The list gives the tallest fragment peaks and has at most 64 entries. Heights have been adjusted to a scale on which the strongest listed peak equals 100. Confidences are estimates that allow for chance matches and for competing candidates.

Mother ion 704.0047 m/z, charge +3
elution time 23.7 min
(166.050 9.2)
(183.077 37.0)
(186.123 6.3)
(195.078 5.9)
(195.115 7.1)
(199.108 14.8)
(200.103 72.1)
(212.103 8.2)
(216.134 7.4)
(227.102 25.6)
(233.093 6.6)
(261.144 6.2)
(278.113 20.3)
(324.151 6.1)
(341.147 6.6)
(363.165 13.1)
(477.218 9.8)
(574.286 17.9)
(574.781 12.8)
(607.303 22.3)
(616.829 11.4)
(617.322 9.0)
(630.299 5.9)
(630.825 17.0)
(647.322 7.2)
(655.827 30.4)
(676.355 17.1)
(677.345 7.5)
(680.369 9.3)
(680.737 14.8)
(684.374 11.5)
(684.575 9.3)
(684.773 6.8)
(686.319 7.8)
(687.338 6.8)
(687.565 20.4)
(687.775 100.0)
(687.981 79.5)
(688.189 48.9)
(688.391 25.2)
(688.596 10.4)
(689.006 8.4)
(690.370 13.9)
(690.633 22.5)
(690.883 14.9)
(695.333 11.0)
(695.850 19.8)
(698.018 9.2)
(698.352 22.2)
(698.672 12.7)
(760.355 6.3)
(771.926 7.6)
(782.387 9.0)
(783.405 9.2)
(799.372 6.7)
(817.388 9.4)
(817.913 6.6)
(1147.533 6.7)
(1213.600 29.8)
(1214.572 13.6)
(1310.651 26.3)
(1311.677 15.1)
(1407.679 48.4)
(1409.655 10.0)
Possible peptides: {"AQYNPEPPPPRTHYSNIE": "90%"}
Molecular formula: C94H136N26O30 | Theoretical neutral mass: 2108.9916 Da | Error: +0.3 ppm | Cleavages seen: 7 of 17 | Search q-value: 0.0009 | Protein's organism: Homo sapiens | Measured neutral mass: 2108.992 Da
Marked peaks: [(183.077, "b2-NH3"), (200.103, "b2"), (261.144, "y2"), (341.147, "NPE internal"), (363.165, "b3"), (477.218, "b4"), (607.303, "y10(2+)"), (647.322, "y11-NH3(2+)"), (655.827, "y11(2+)"), (695.850, "y12-NH3(2+)"), (760.355, "y13-NH3(2+)"), (817.388, "y14(2+)"), (1213.600, "y10"), (1310.651, "y11"), (1407.679, "y12")]

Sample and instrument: The origin of the sample is Homo sapiens. The sample: material: blood serum; clinical group: healthy; extract: endogenous peptides (below 10 kDa ultrafiltrate, C18 desalted). The peptides under study were measured in the absence of a protease digestion step. Tandem mass spectra were obtained on Q Exactive HF.